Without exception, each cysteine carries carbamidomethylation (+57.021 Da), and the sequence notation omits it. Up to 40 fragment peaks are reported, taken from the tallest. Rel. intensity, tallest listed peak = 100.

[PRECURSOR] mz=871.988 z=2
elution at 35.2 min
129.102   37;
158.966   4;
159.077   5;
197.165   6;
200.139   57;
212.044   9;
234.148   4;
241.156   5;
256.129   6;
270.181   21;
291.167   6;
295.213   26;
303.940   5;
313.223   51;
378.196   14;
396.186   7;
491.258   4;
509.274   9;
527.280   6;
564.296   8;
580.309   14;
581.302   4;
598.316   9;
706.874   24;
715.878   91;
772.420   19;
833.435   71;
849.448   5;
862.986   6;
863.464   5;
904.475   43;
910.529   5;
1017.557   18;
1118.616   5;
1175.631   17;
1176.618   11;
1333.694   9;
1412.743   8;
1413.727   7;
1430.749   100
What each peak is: 234.15 (y2 +SK) | 291.17 (y3 +G) | 378.20 (y4 +S) | 564.30 (y6 +SV) | 833.44 (y9 +PTA) | 904.48 (y10 +A) | 1017.56 (y11 +L) | 1118.62 (y12 +T) | 1175.63 (y13 +G) | 1333.69 (y15 +GT) | 1430.75 (y16 +P) | 715.88 (y16^2) | 772.42 (y17^2 +I) | 200.14 (b2 +AK) | 313.22 (b3 +I) | 910.53 (b10) | 129.10 (y1-H2O) | 1412.74 (y16-H2O) | 1413.73 (y16-NH3) | 706.87 (y16-H2O^2) | 295.21 (b3-H2O) | 862.99 (precursor-H2O^2) | 863.46 (precursor-NH3^2) | 159.08 (int GT) | 256.13 (int PGT) | 527.28 (int PGTGTL)
Assignment: AKIPGTGTLAPTASVSGSK
Confidence in the match: high
Modifications: none | Elemental formula: C75H131N21O26 | Protein match: Reticulon-2 (Rtn2, O70622) | Species: Mus musculus | Observed mass: 1741.961 Da

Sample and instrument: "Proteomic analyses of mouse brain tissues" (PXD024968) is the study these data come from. Sample: Mus musculus. Digest: trypsin. Fragment spectra were generated by HCD and measured on Q Exactive HF.